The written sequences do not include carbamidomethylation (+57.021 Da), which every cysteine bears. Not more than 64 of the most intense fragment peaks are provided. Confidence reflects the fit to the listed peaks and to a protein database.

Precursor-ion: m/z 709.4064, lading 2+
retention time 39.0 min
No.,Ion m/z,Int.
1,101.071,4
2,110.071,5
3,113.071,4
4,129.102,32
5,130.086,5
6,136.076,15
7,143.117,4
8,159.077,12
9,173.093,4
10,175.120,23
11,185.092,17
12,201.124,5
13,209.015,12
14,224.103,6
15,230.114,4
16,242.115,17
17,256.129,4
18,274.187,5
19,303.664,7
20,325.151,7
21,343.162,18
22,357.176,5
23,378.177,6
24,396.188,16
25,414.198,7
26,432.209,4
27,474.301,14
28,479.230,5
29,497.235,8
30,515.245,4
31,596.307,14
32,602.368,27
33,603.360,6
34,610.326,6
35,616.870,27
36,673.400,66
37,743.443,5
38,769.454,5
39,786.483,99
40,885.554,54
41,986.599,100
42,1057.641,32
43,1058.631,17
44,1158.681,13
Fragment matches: 175.12 y1, 274.19 y2, 474.30 y4, 602.37 y5, 673.40 y6, 786.48 y7, 885.55 y8, 986.60 y9, 1057.64 y10, 1158.68 y11, 159.08 b2, 432.21 b5, 769.45 y7-NH3, 242.12 b3-H2O, 343.16 b4-H2O, 414.20 b5-H2O, 515.25 b6-H2O, 173.09 TA internal, 201.12 TV internal, 101.07 imm. Q
Interpretation: GTTTATVLAQSIVR - confident, 99%
Modifications: none
Chemical formula: C60H108N18O21
Backbone bonds with an ion: 11 of 13
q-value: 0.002
Order not fixed by the main ion series: G1-T2, S11-I12

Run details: Derived from Burkholderia sp. H5.7(2011). Recorded for this sample: strain: SRS-46; genome: SAMN08567954; material: cells; treatment: uranyl nitrate; dose: 1000 µM uranium; time: 1 day; medium: 4 M medium with 0.04% yeast extract. The digest was prepared with trypsin. Source instrument: Q Exactive.